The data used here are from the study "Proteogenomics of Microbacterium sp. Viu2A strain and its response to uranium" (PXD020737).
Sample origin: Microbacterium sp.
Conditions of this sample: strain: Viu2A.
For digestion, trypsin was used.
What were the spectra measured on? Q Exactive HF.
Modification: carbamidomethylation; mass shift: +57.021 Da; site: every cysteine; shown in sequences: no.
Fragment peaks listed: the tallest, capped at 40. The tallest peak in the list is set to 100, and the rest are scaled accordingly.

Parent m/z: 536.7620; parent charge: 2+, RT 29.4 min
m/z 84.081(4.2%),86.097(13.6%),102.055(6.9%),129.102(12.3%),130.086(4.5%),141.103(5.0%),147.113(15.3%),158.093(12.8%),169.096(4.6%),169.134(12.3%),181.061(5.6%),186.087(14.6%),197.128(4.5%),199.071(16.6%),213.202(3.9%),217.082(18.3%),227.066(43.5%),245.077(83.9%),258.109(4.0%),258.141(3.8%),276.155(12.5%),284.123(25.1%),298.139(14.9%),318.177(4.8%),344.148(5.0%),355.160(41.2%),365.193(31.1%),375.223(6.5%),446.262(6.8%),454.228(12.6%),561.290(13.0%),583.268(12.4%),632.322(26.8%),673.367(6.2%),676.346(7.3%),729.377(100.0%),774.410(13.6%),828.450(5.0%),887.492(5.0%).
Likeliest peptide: EDVPADAVEK
Probability: 99%
Chemical formula: C45H73N11O19; Intensity explained: 81%; Backbone bonds with an ion: 8 of 9; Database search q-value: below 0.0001; Precursor neutral mass: 1071.509 Da
Assignments:
m/z 84.081(4.2%) [immonium K-NH3],86.097(13.6%) [n/a],102.055(6.9%) [a1],129.102(12.3%) [y1-H2O],130.086(4.5%) [y1-NH3],141.103(5.0%) [internal-PA-CO],147.113(15.3%) [y1],158.093(12.8%) [n/a],169.096(4.6%) [internal-PA],169.134(12.3%) [internal-VP-CO],181.061(5.6%) [n/a],186.087(14.6%) [n/a],197.128(4.5%) [internal-VP],199.071(16.6%) [n/a],213.202(3.9%) [n/a],217.082(18.3%) [a2],227.066(43.5%) [b2-H2O],245.077(83.9%) [b2],258.109(4.0%) [internal-ADA],258.141(3.8%) [y2-H2O],276.155(12.5%) [y2],284.123(25.1%) [internal-PAD],298.139(14.9%) [n/a],318.177(4.8%) [n/a],344.148(5.0%) [b3],355.160(41.2%) [internal-PADA],365.193(31.1%) [y7 2+],375.223(6.5%) [y3],446.262(6.8%) [y4],454.228(12.6%) [internal-PADAV],561.290(13.0%) [y5],583.268(12.4%) [internal-PADAVE],632.322(26.8%) [y6],673.367(6.2%) [n/a],676.346(7.3%) [n/a],729.377(100.0%) [y7],774.410(13.6%) [n/a],828.450(5.0%) [y8],887.492(5.0%) [n/a].
Likely co-fragmented peptide: NALTGQGIGGGK/2 at m/z 536.79, with b2 = 186.087, y4 = 318.177, y8 = 673.367, y9 = 774.410, y10 = 887.492